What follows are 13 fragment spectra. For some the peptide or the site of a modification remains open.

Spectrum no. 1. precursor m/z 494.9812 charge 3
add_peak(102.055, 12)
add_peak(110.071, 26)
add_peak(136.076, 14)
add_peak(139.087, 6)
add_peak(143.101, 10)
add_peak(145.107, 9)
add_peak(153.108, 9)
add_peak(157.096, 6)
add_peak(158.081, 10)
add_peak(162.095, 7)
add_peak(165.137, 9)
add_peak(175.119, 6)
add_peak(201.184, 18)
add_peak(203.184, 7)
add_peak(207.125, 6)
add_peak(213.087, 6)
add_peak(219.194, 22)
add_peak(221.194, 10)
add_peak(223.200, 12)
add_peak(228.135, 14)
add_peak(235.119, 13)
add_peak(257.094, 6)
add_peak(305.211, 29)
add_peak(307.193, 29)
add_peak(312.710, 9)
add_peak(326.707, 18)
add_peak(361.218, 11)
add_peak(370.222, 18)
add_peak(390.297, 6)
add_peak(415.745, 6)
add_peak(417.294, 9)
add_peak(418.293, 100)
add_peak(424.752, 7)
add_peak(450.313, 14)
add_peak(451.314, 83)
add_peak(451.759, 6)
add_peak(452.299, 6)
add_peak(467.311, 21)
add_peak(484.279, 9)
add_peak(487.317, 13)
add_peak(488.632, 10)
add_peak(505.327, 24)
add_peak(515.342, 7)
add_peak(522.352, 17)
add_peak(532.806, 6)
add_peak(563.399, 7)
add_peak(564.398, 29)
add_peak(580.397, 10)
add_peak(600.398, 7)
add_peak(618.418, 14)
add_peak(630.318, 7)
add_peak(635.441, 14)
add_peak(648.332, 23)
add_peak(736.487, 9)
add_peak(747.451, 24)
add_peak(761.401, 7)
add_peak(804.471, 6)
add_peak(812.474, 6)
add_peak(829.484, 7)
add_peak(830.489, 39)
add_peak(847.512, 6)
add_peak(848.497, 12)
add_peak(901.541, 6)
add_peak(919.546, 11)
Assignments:
mz,ion
451.314,y1
564.398,y2
635.441,y3
736.487,y4
418.293,b1
505.327,b2
618.418,b3
747.451,b4
848.497,b5
919.546,b6
847.512,y5-H2O
424.752,y5-NH3^2+
487.317,b2-H2O
600.398,b3-H2O
830.489,b5-H2O
901.541,b6-H2O
390.297,a1
102.055,immonium E
305.211,tag ion
Peptide: (itraq8)-LSLETALK(itraq8) (confidence 98%)

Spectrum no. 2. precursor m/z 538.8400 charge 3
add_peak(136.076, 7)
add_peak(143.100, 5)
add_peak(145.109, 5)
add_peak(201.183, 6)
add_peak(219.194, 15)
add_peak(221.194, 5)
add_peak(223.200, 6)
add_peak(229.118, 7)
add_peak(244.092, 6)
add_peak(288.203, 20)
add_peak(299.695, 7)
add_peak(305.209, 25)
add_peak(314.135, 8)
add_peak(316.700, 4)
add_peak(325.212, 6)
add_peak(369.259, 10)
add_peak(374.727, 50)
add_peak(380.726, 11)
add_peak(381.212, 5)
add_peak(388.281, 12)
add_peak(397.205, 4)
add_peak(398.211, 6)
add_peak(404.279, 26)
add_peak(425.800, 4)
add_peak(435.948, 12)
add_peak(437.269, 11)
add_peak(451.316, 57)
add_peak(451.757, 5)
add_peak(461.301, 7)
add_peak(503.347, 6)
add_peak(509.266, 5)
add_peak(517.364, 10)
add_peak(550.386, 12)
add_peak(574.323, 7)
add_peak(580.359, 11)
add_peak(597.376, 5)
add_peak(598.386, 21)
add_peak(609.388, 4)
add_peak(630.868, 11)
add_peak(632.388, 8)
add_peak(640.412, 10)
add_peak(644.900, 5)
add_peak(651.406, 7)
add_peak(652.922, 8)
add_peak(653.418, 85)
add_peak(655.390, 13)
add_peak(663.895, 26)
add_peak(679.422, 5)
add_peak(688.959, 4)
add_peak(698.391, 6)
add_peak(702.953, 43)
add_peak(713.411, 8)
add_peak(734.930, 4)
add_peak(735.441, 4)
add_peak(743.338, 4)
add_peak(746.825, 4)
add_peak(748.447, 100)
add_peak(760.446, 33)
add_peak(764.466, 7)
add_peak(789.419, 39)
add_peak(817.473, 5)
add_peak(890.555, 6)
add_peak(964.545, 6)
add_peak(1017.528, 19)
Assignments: no assignments
Peptide: no peptide assigned

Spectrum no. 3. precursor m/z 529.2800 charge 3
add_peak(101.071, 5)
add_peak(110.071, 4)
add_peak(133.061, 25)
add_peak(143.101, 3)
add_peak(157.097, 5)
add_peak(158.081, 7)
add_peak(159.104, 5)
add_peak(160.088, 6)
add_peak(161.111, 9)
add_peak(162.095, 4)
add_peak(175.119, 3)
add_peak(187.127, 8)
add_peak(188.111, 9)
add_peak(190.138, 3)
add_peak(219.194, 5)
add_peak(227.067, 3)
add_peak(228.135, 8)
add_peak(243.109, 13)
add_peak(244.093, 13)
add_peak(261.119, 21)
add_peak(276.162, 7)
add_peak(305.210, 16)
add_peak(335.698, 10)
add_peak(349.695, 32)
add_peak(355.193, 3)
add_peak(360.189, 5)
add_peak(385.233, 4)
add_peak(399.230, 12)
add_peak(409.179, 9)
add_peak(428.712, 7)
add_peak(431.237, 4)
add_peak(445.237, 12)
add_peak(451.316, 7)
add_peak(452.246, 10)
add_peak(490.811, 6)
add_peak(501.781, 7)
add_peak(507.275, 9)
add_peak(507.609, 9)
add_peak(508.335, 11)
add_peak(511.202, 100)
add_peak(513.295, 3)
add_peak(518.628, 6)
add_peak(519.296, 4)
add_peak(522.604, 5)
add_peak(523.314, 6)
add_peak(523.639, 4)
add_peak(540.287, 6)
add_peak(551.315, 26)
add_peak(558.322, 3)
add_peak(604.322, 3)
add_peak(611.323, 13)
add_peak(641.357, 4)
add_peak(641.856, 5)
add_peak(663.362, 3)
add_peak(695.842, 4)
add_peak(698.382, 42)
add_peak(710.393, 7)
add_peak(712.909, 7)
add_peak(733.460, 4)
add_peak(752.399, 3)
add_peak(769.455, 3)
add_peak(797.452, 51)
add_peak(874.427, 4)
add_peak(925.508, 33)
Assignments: no assignments
Peptide: no peptide assigned

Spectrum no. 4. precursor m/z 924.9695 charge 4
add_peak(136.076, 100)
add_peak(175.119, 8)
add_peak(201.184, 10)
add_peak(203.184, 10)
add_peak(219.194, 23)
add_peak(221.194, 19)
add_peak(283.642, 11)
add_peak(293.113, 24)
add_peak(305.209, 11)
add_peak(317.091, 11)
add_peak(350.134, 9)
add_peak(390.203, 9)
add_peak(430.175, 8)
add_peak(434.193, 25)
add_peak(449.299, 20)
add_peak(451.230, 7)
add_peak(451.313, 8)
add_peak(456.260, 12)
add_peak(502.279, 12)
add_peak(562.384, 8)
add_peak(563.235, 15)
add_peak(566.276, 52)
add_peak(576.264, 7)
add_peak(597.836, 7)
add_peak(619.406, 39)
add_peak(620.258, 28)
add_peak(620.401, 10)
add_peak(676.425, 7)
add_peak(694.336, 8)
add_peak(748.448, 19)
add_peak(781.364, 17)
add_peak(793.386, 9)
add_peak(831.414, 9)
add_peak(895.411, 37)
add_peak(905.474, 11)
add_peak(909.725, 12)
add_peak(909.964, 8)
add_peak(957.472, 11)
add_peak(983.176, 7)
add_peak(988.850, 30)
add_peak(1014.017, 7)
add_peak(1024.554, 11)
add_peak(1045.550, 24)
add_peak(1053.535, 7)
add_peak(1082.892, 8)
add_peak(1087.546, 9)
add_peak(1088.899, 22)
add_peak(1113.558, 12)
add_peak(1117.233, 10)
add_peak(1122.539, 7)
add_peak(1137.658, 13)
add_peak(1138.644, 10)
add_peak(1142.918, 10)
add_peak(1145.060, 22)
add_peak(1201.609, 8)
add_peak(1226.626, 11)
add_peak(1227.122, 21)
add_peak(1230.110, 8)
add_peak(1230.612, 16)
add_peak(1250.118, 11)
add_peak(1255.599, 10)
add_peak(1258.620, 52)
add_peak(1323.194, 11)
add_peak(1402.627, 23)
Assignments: no assignments
Peptide: not identified

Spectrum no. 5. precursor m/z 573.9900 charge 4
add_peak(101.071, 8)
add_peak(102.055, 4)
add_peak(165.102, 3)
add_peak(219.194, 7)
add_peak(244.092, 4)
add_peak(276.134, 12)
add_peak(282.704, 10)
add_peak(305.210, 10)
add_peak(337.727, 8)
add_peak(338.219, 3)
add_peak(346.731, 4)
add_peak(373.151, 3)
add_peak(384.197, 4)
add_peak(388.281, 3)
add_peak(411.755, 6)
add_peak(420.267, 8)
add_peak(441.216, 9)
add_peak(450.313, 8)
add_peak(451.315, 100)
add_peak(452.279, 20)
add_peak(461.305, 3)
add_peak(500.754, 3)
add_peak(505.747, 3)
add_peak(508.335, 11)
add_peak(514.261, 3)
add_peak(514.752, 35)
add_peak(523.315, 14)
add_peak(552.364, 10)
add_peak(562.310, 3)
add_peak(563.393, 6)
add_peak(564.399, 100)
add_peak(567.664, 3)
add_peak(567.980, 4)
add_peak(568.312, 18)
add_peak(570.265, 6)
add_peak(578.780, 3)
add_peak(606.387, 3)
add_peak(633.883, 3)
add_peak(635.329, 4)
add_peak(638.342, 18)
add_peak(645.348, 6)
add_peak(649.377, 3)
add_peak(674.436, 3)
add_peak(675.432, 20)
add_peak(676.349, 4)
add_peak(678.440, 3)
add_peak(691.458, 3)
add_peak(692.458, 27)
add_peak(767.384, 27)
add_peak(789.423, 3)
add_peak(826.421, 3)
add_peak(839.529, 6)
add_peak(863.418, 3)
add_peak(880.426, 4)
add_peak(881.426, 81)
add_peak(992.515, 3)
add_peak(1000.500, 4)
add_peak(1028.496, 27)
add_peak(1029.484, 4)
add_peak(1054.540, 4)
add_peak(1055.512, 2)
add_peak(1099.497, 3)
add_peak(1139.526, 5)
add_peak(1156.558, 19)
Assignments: no assignments
Peptide: no confident match

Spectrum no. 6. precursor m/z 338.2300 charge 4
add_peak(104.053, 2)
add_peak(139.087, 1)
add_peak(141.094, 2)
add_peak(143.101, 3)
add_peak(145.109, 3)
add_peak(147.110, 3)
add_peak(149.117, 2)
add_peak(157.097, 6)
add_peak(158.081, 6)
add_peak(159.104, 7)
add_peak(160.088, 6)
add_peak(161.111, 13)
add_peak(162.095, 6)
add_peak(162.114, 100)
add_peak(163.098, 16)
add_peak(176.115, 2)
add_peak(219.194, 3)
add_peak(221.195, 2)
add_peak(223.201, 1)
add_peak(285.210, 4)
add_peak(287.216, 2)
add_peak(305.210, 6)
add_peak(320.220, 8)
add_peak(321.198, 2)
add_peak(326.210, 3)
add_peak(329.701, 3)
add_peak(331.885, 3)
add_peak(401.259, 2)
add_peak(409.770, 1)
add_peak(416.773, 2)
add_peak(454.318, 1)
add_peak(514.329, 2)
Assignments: no assignments
Peptide: none found

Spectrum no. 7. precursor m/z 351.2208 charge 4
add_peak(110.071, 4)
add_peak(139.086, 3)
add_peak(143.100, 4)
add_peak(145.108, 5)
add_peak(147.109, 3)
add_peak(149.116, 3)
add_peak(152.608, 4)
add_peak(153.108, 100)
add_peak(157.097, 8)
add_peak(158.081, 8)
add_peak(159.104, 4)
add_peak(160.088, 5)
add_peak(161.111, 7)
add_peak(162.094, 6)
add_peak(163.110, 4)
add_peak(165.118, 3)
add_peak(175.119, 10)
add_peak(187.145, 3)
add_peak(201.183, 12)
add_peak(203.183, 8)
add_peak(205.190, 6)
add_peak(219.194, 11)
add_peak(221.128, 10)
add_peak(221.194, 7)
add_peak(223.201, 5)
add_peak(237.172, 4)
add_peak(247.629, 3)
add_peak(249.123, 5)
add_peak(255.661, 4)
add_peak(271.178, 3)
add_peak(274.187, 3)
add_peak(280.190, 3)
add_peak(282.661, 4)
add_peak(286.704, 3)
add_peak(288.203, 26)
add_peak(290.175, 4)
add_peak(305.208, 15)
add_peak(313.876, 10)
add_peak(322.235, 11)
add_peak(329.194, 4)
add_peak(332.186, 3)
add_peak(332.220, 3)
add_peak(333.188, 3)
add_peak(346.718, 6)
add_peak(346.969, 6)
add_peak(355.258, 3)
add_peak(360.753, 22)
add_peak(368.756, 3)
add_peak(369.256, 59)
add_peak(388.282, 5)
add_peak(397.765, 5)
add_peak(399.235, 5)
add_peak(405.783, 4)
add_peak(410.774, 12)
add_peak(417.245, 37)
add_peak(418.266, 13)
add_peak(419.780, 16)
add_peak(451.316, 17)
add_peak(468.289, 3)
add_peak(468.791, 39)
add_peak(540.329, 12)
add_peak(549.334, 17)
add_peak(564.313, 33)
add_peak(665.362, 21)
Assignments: no assignments
Peptide: unidentified

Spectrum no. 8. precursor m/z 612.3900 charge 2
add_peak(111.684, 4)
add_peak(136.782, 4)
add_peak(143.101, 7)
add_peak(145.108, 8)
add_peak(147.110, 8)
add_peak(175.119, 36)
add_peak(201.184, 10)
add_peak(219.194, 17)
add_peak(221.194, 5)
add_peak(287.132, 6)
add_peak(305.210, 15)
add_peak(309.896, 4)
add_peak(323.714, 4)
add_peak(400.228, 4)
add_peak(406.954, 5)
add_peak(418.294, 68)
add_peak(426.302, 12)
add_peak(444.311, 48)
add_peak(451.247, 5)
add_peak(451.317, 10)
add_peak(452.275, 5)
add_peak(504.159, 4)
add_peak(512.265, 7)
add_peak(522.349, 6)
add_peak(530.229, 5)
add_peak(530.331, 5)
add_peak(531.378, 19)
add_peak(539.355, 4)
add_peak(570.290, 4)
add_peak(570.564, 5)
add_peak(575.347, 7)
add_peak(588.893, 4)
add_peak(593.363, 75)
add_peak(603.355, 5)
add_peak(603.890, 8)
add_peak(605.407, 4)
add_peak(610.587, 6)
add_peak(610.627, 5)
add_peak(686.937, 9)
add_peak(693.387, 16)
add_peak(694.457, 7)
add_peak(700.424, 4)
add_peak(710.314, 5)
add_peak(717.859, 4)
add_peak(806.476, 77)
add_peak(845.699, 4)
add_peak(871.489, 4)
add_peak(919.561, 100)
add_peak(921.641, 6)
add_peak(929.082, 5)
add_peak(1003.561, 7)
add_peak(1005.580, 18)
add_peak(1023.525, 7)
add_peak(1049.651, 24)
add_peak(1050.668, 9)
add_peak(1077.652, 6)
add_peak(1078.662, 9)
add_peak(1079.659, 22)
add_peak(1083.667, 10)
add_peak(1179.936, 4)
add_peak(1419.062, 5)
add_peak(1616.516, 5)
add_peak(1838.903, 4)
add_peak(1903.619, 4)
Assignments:
mz,ion
175.119,y1
530.331,y4
693.387,y5
806.476,y6
418.294,b1
531.378,b2
694.457,b3
1049.651,b6
287.132,y2-NH3
305.210,tag ion
Peptide: (itraq8)-ILYLLER (confidence 40%)

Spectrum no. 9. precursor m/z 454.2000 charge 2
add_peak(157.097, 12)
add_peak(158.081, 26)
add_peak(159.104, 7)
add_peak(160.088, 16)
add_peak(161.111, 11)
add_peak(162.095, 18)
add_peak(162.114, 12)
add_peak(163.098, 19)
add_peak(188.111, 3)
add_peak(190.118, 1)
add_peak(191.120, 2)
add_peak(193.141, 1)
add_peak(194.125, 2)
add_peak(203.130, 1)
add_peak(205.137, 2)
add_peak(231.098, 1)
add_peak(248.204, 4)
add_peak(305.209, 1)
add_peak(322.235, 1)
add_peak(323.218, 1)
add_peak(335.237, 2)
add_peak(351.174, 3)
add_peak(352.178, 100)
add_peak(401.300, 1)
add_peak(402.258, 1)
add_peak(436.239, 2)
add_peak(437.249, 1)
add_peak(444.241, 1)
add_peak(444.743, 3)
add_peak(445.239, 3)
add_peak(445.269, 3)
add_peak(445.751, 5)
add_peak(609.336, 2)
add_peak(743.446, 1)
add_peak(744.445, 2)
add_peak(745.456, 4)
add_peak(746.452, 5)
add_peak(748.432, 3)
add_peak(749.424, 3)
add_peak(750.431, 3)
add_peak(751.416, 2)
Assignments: no assignments
Peptide: no confident match

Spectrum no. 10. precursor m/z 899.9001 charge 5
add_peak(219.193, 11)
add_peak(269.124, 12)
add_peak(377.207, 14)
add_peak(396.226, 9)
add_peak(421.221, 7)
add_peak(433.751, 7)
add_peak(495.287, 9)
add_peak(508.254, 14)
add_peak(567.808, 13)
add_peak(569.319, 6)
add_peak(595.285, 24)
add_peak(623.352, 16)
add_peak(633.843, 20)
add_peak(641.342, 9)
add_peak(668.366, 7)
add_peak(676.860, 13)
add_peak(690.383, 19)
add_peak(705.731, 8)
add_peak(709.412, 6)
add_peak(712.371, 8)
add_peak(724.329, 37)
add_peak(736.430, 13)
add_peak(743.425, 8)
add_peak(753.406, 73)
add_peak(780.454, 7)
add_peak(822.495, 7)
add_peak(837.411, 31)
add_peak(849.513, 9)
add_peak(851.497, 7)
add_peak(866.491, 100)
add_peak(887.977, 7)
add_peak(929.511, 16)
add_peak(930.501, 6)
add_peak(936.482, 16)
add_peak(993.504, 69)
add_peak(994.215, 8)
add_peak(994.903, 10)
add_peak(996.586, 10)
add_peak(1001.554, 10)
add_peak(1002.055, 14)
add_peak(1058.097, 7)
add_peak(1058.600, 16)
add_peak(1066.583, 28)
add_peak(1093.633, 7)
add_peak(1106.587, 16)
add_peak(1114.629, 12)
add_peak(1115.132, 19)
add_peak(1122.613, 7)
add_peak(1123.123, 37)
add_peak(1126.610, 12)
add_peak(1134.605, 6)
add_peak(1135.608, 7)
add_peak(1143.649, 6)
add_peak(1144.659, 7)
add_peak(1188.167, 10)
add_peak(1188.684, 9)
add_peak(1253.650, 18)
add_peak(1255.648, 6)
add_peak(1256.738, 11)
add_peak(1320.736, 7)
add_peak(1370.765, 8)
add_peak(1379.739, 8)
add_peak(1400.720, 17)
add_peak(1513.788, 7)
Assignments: no assignments
Peptide: no confident match

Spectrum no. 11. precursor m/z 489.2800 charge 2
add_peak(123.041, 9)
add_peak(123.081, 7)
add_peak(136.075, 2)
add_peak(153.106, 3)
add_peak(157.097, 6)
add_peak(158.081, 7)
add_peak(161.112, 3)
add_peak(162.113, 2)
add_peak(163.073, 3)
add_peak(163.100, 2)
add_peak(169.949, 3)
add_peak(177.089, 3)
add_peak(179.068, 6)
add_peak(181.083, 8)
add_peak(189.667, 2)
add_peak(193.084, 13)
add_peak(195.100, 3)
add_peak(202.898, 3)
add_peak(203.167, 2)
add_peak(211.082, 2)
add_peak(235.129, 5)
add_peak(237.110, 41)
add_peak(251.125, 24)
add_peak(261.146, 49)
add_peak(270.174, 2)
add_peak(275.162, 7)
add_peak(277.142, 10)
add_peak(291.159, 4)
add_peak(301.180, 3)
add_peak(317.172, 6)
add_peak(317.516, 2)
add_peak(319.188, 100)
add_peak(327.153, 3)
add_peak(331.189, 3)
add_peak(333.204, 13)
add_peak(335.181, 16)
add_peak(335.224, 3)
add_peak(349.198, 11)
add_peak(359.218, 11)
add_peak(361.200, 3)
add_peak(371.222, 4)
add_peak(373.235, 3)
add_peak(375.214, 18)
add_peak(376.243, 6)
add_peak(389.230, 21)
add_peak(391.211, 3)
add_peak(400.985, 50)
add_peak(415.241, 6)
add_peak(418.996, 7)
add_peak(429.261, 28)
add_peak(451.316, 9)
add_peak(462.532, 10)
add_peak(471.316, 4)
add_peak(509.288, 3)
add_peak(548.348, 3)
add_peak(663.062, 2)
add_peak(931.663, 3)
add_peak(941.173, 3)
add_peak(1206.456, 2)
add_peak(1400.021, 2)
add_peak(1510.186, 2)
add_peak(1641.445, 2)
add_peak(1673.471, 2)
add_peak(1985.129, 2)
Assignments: no assignments
Peptide: no confident match

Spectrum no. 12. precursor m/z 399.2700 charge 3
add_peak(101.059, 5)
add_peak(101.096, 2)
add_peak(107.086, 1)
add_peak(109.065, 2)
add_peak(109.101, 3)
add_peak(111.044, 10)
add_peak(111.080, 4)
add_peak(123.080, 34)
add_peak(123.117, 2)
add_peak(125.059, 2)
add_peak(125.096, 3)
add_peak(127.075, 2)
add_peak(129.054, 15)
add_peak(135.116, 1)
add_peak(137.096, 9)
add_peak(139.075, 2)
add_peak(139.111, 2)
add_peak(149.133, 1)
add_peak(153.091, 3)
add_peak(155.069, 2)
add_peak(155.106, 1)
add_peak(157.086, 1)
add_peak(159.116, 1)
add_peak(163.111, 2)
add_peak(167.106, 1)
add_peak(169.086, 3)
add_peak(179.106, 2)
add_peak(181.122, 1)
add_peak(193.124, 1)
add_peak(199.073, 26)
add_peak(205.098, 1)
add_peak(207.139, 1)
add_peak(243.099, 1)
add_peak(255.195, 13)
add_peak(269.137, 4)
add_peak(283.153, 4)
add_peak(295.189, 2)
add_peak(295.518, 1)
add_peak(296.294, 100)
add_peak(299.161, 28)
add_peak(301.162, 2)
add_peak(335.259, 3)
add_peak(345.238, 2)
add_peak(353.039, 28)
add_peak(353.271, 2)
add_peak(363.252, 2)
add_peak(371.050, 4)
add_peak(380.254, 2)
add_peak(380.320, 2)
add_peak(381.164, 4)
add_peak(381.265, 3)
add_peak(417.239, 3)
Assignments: no assignments
Peptide: unassigned

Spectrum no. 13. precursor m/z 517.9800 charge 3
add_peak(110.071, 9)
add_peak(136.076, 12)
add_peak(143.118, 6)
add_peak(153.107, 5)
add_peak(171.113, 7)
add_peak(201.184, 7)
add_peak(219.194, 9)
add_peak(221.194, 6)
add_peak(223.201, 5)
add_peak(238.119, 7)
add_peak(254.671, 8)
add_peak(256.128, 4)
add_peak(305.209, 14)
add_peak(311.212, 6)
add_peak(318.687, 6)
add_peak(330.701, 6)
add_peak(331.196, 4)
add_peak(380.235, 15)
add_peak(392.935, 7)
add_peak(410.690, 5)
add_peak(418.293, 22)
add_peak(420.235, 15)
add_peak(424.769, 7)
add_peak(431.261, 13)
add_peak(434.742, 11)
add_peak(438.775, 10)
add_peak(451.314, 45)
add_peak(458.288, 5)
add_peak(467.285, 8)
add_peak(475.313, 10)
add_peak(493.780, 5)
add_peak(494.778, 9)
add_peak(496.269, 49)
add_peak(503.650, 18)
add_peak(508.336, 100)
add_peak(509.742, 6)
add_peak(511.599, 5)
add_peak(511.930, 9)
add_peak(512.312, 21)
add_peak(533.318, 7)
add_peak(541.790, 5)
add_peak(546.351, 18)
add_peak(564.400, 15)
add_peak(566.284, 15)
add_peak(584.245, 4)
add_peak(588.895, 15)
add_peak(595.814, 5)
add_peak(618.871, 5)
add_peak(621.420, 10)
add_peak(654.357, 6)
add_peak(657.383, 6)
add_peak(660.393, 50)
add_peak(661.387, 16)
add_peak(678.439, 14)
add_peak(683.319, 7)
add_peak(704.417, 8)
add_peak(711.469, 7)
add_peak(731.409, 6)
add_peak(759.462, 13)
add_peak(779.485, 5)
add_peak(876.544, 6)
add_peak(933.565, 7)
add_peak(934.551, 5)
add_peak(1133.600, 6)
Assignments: no assignments
Peptide: no reliable match

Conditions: The sample under study is from Phaeodactylum tricornutum. The protease used was trypsin. The peptides were measured on LTQ Orbitrap Velos.